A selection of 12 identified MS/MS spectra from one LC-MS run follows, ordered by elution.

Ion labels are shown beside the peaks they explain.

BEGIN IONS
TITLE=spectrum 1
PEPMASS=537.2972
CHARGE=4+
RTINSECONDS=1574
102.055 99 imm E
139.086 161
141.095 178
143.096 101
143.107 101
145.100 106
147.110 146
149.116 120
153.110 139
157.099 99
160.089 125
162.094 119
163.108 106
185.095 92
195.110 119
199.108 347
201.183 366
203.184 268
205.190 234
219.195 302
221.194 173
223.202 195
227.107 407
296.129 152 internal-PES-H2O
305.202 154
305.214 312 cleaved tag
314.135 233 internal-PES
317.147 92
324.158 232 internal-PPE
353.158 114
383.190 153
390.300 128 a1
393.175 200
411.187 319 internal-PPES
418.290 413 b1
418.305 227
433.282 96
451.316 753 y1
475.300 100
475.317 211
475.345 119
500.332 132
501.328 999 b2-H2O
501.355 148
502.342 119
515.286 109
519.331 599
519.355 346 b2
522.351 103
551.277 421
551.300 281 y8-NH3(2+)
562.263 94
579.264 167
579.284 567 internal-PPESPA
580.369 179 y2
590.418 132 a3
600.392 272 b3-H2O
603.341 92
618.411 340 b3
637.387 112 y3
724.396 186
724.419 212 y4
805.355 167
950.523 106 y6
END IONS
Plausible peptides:
* [iTRAQ8plex]-LTVPPESPAPESGEK[iTRAQ8plex], 99%
Modifications: an iTRAQ 8-plex tag on the N-terminus and an iTRAQ 8-plex tag on K15; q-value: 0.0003; Source protein: Myocardial zonula adherens protein (MYZAP, A0ABI7Y0X4); Position in protein: 30-44; Taxon: Felis catus; Order not shown by the fragments: P4-A9, P10-E11

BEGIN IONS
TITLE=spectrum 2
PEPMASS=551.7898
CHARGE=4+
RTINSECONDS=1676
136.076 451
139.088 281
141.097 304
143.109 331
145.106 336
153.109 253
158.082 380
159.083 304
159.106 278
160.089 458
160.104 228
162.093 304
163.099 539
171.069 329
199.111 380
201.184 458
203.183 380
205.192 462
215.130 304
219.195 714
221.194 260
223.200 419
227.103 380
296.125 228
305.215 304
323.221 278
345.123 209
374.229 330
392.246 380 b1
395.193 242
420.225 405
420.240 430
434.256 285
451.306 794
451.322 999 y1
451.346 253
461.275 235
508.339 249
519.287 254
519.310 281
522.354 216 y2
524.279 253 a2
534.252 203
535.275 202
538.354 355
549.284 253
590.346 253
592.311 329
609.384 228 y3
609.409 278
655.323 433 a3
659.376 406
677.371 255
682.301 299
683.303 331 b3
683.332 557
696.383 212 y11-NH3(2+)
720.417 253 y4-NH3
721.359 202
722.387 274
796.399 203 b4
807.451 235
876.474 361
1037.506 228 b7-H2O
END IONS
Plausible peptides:
* [iTRAQ8plex]-SC[Carbamidomethyl]MLTGTPESVQSAK[iTRAQ8plex], 90%
Modifications: an iTRAQ 8-plex tag on the N-terminus, carbamidomethylation on C2 and an iTRAQ 8-plex tag on K15; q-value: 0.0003; Source protein: K Homology domain-containing protein (FUBP1, A0ABI7XHV3); Position in protein: 147-161; Taxon: Felis catus; Order not shown by the fragments: C2-M3, T5-Q12

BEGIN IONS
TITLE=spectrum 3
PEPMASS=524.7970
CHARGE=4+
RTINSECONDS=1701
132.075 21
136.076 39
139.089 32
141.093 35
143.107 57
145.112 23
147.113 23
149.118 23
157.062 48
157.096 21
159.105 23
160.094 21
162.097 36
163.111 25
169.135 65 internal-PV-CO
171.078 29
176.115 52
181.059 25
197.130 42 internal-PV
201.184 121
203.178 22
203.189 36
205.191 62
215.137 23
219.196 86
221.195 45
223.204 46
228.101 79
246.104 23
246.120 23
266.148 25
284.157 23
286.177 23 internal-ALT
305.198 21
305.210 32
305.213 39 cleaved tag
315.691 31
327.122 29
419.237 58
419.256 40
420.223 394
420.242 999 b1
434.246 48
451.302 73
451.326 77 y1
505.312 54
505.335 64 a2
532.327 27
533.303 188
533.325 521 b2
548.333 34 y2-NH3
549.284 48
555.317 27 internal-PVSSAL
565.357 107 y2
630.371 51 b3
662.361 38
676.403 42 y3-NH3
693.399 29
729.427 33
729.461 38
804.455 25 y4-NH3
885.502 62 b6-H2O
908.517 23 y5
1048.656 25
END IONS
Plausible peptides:
* [iTRAQ8plex]-DIPVSSALTSQQNK[iTRAQ8plex], 90%
Modifications: an iTRAQ 8-plex tag on the N-terminus and an iTRAQ 8-plex tag on K14; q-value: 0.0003; Source protein: Nascent polypeptide-associated complex subunit alpha, muscle-specific form-like (NUP214, A0ABI7X7G9); Position in protein: 297-310; Taxon: Felis catus; Order not shown by the fragments: V4-T9, S10-Q12

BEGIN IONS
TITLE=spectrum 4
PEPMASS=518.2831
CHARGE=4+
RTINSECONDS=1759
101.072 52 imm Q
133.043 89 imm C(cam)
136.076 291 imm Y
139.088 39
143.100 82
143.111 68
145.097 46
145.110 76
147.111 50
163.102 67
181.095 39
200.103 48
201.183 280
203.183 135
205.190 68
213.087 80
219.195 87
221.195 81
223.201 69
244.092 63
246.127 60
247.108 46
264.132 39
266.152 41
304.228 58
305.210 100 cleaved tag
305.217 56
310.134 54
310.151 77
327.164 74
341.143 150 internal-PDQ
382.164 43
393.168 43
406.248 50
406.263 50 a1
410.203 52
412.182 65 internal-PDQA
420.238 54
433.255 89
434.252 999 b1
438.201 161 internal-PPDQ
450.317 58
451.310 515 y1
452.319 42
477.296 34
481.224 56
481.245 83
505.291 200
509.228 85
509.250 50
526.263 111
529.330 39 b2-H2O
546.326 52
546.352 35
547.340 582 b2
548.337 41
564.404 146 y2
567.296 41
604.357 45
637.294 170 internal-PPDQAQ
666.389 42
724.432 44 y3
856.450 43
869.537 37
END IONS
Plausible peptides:
* [iTRAQ8plex]-ELPPDQAQYC[Carbamidomethyl]IK[iTRAQ8plex], 90%
Modifications: an iTRAQ 8-plex tag on the N-terminus, carbamidomethylation on C10 and an iTRAQ 8-plex tag on K12; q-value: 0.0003; Source protein: Actinin alpha 2 (ACTN2, A0ABI7XGL5); Position in protein: 853-864; Taxon: Felis catus; Order not shown by the fragments: P3-Y9

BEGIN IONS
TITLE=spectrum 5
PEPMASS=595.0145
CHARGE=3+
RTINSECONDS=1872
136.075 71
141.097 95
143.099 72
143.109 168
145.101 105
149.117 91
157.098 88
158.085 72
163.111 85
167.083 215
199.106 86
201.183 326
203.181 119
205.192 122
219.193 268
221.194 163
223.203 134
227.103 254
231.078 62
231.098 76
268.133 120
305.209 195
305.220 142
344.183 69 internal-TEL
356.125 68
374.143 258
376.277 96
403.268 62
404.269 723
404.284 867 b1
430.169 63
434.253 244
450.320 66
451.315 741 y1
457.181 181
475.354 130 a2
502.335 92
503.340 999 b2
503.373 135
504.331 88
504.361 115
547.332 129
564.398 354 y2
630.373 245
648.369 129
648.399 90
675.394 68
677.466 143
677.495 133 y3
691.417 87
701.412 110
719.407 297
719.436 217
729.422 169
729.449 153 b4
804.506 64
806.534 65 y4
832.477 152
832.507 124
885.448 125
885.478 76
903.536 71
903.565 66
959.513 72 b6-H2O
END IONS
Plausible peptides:
* [iTRAQ8plex]-VVPEM[Oxidation]TELLK[iTRAQ8plex], 99%
Modifications: an iTRAQ 8-plex tag on the N-terminus, oxidation on M5 and an iTRAQ 8-plex tag on K10; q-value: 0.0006; Source protein: Electron transfer flavoprotein subunit alpha, mitochondrial (ETFA, A0ABI7Y222); Position in protein: 407-416; Taxon: Felis catus; Order not shown by the fragments: P3-E4, M5-T6

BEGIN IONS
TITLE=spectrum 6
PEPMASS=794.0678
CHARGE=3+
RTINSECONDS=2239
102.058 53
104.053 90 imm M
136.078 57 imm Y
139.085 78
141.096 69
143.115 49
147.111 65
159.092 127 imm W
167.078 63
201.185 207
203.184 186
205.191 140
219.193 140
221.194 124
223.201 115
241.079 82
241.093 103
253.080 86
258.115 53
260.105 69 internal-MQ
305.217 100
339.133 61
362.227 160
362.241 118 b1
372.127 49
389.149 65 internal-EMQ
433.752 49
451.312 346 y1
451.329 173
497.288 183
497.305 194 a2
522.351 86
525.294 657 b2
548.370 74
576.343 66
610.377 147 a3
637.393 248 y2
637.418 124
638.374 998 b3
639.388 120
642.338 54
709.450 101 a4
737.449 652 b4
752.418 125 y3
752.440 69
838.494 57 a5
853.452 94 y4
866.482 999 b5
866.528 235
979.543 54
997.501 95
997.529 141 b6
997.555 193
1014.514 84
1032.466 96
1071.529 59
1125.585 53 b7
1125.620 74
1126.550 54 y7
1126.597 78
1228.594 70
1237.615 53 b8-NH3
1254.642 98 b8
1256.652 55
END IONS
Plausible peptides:
* [iTRAQ8plex]-GYIVEMQEEGSTDWK[iTRAQ8plex], 99%
Modifications: an iTRAQ 8-plex tag on the N-terminus and an iTRAQ 8-plex tag on K15; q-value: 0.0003; Source protein: Titin (TTN, A0ABI8A553); Position in protein: 17881-17895; Taxon: Felis catus; Order not shown by the fragments: E9-S11

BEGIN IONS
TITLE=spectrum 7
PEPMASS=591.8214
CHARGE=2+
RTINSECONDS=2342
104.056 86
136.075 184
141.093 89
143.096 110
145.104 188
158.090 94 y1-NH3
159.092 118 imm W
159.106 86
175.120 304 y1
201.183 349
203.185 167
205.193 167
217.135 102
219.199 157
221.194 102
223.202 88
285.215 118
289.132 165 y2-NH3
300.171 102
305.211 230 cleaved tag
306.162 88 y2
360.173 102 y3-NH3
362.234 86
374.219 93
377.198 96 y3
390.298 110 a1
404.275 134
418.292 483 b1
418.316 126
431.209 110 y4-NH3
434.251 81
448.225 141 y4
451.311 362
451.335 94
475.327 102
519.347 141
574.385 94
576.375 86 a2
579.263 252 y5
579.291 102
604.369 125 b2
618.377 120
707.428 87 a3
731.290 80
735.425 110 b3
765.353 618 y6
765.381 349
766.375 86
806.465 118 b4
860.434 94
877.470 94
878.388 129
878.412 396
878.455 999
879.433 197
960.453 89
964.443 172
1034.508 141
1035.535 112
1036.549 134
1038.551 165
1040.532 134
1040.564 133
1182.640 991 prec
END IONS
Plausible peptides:
* [iTRAQ8plex]-LWMAAMR, 99%
Modifications: an iTRAQ 8-plex tag on the N-terminus; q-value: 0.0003; Source protein: Glutathione-dependent dehydroascorbate reductase (GSTO1, A0ABI7VZF3); Position in protein: 309-315; Taxon: Felis catus; Order not shown by the fragments: none

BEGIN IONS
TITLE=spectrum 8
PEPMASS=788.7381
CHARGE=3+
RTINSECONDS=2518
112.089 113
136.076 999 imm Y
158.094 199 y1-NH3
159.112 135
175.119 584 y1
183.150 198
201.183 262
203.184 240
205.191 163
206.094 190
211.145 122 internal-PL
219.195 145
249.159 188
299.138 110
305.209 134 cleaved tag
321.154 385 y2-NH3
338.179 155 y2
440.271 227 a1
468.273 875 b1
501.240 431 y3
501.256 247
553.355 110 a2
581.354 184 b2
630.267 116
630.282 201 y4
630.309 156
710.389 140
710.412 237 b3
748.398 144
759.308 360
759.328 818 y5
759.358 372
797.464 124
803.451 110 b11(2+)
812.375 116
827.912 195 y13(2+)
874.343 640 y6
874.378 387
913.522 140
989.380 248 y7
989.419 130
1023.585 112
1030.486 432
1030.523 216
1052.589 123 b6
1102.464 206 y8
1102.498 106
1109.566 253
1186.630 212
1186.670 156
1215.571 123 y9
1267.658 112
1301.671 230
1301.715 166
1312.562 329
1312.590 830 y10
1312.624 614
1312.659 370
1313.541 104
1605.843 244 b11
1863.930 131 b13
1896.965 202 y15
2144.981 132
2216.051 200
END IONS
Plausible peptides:
* [iTRAQ8plex]-YLESVRPLLDDEEYYR, 99%
Modifications: an iTRAQ 8-plex tag on the N-terminus; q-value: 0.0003; Source protein: Carnitine O-palmitoyltransferase 1, muscle isoform (CPT1B, A0ABI7Z9M6); Position in protein: 188-203; Taxon: Felis catus; Order not shown by the fragments: S4-R6

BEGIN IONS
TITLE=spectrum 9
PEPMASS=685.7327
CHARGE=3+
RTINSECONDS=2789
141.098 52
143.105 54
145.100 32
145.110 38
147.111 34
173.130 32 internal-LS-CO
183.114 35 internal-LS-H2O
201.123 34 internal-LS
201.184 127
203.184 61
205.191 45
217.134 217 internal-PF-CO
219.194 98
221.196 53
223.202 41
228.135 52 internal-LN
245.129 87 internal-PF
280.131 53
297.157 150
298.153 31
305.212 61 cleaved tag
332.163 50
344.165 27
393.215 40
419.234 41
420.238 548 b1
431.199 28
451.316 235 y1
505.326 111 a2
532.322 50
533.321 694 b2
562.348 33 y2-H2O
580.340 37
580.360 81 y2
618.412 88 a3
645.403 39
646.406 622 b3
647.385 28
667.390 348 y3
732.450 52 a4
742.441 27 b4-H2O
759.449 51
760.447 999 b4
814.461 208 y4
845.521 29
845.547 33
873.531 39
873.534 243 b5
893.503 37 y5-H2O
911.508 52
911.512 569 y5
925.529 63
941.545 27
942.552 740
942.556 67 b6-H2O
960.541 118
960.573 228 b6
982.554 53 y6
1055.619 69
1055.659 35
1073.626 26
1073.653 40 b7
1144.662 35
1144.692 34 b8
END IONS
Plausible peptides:
* [iTRAQ8plex]-DLLNLSLAPFSEK[iTRAQ8plex], 99%
Modifications: an iTRAQ 8-plex tag on the N-terminus and an iTRAQ 8-plex tag on K13; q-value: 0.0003; Source protein: Protein-glutamine gamma-glutamyltransferase 2 (TGM2, A0ABI7XYT1); Position in protein: 617-629; Taxon: Felis catus; Order not shown by the fragments: none

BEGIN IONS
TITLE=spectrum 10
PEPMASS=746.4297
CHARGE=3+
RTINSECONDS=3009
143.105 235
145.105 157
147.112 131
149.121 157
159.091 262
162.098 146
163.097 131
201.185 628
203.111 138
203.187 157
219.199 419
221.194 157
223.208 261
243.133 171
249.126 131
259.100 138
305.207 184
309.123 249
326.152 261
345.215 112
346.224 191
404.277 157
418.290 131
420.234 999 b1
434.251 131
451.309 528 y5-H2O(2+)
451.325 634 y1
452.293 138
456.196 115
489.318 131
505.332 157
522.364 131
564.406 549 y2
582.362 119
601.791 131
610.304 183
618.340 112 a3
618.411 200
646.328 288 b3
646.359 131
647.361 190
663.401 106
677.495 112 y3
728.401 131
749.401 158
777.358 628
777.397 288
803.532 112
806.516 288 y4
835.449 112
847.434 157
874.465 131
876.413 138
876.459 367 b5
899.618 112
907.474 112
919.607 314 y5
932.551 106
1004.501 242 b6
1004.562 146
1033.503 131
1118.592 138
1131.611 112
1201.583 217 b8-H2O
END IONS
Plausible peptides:
* [iTRAQ8plex]-DPEMVQNTVLELIK[iTRAQ8plex], 99%
Modifications: an iTRAQ 8-plex tag on the N-terminus and an iTRAQ 8-plex tag on K14; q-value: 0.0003; Source protein: 2,4-dienoyl-CoA reductase 1 (NADK, A0ABI7YMC4); Position in protein: 317-330; Taxon: Felis catus; Order not shown by the fragments: P2-E3, M4-V5, N7-V9

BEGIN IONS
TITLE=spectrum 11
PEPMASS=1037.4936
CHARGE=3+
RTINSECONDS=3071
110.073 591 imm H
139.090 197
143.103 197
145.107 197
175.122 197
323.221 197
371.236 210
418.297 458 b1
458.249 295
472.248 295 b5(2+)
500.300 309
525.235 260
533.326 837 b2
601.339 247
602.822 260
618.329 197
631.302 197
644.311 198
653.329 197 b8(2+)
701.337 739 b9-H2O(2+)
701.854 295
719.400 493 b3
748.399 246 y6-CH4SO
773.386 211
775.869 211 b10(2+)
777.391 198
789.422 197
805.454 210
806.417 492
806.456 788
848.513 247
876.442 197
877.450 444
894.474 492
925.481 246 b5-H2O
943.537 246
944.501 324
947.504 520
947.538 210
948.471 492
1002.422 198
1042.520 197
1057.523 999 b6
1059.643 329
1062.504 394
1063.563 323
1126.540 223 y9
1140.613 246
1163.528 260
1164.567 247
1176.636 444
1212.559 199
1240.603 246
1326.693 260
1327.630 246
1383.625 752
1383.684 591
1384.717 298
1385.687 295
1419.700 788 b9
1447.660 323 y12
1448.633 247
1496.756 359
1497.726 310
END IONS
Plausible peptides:
* [iTRAQ8plex]-LDWSHNFTNMLGYTDAQFTELM[Oxidation]R, 90%
Modifications: an iTRAQ 8-plex tag on the N-terminus and oxidation on M22; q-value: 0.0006; Source protein: Citrate synthase (CS, A0ABI7ZYG6); Position in protein: 248-270; Taxon: Felis catus; Order not shown by the fragments: S4-H5, F7-T8, G12-T14, D15-R23

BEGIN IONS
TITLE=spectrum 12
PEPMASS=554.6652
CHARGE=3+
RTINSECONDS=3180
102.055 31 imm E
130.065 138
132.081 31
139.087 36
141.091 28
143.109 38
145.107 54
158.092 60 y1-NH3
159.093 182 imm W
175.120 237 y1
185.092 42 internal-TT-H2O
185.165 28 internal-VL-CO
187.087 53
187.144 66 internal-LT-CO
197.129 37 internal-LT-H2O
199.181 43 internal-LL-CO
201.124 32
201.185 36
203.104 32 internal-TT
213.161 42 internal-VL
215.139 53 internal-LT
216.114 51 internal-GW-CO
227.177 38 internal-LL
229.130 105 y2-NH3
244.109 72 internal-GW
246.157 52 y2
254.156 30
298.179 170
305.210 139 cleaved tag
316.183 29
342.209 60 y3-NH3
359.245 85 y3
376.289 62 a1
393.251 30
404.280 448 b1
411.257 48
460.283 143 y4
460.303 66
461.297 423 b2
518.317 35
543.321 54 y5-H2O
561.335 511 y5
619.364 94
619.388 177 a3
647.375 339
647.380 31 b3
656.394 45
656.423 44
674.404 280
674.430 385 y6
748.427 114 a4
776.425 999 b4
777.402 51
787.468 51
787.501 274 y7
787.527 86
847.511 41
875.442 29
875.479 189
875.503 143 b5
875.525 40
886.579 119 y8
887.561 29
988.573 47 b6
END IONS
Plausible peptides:
* [iTRAQ8plex]-VGWEVLLTTIAR, 99%
Modifications: an iTRAQ 8-plex tag on the N-terminus; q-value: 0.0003; Source protein: Actinin alpha 2 (ACTN2, A0ABI7XGL5); Position in protein: 722-733; Taxon: Felis catus; Order not shown by the fragments: none

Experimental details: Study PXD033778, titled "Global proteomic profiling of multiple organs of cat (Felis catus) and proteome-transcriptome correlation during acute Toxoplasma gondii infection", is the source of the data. Taxon: Felis catus. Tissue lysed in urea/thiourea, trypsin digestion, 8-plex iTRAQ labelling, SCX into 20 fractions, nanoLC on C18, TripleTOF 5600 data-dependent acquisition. Sample details: time: 7 days post-infection. Proteolysis was carried out with trypsin. MS used: TripleTOF 5600.